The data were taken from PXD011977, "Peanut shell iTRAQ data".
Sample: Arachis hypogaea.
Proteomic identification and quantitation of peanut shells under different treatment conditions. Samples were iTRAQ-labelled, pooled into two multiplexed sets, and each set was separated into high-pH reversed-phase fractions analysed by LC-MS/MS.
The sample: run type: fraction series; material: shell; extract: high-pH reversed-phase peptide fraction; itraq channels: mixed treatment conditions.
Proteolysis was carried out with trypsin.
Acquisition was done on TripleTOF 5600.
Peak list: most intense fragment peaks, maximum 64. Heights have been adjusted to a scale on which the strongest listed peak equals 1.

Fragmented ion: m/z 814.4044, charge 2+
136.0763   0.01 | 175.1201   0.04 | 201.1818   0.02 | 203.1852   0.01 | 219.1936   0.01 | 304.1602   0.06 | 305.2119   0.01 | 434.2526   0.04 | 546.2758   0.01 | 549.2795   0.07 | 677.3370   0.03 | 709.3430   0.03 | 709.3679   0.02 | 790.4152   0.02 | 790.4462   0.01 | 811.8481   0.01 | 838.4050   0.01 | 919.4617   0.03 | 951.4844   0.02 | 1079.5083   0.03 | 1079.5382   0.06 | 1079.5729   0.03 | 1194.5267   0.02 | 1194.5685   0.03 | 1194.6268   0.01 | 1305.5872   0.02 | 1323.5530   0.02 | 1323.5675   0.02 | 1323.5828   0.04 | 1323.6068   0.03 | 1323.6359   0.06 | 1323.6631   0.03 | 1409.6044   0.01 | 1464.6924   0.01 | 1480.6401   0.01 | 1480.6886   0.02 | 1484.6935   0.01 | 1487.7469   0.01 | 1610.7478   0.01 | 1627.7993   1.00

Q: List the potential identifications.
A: [iTRAQ8plex]-EDQLEYLEER, high

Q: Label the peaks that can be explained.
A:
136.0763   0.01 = imm(Y) | 175.1201   0.04 = y1 | 201.1818   0.02 = ? | 203.1852   0.01 = ? | 219.1936   0.01 = ? | 304.1602   0.06 = y2 | 305.2119   0.01 = intact tag | 434.2526   0.04 = b1 | 546.2758   0.01 = ? | 549.2795   0.07 = b2 | 677.3370   0.03 = b3 | 709.3430   0.03 = y5 | 709.3679   0.02 = ? | 790.4152   0.02 = b4 | 790.4462   0.01 = ? | 811.8481   0.01 = ? | 838.4050   0.01 = y6 | 919.4617   0.03 = b5 | 951.4844   0.02 = y7 | 1079.5083   0.03 = ? | 1079.5382   0.06 = y8 | 1079.5729   0.03 = ? | 1194.5267   0.02 = ? | 1194.5685   0.03 = y9 | 1194.6268   0.01 = ? | 1305.5872   0.02 = ? | 1323.5530   0.02 = ? | 1323.5675   0.02 = ? | 1323.5828   0.04 = ? | 1323.6068   0.03 = ? | 1323.6359   0.06 = ? | 1323.6631   0.03 = ? | 1409.6044   0.01 = ? | 1464.6924   0.01 = ? | 1480.6401   0.01 = ? | 1480.6886   0.02 = ? | 1484.6935   0.01 = ? | 1487.7469   0.01 = ? | 1610.7478   0.01 = ? | 1627.7993   1.00 = parent

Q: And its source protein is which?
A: Histidine kinase/HSP90-like ATPase domain-containing protein (Ahy_A07g031110, A0A445C2X2), residues 180 to 189 (shared; other genes: 6).